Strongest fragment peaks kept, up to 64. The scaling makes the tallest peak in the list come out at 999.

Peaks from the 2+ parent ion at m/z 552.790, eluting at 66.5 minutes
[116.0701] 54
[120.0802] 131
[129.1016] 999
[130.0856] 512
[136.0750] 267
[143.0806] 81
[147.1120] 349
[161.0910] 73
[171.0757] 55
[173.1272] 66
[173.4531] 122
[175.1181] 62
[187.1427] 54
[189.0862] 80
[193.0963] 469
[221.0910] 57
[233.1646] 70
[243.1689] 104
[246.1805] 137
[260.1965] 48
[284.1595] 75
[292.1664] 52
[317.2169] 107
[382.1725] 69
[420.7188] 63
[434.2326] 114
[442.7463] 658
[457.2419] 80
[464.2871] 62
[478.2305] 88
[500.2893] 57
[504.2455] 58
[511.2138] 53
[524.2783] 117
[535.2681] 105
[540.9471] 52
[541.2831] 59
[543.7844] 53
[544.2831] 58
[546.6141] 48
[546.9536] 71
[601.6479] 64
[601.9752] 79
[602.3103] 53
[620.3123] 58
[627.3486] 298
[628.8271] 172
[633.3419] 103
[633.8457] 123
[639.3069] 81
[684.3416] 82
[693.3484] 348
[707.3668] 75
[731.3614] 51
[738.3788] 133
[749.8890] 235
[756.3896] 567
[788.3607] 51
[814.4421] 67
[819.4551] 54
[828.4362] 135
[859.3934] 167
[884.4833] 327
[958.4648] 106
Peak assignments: 147.1120 = y1; 246.1805 = y2; 317.2169 = y3; 464.2871 = y4; 627.3486 = y5; 756.3896 = y6; 884.4833 = y7; 442.7463 = y7(2+); 524.2783 = y8(2+); 221.0910 = b2; 478.2305 = b4; 788.3607 = b6; 859.3934 = b7; 958.4648 = b8; 129.1016 = y1-18; 130.0856 = y1-17; 738.3788 = y6-18; 434.2326 = y7-17(2+); 193.0963 = a2; 543.7844 = parent-18(2+); 292.1664 = int(YK); 382.1725 = int(YFA); 511.2138 = int(EYFA); 120.0802 = imm F; 136.0750 = imm Y; 544.2831 = parent-18(2+) iso1
Proposed sequence: GYKEYFAVK
Certainty: 99%
Alternative assignments: none
Modifications: none
Monoisotopic mass: 1103.5651 Da
Backbone bonds with an ion: 8 of 8

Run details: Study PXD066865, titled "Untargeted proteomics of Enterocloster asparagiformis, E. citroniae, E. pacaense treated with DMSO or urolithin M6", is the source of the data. Recorded for this sample: material: cell lysate; treatment: vehicle (DMSO); time: 4 h. The digest was prepared with trypsin. MS used: Orbitrap Fusion.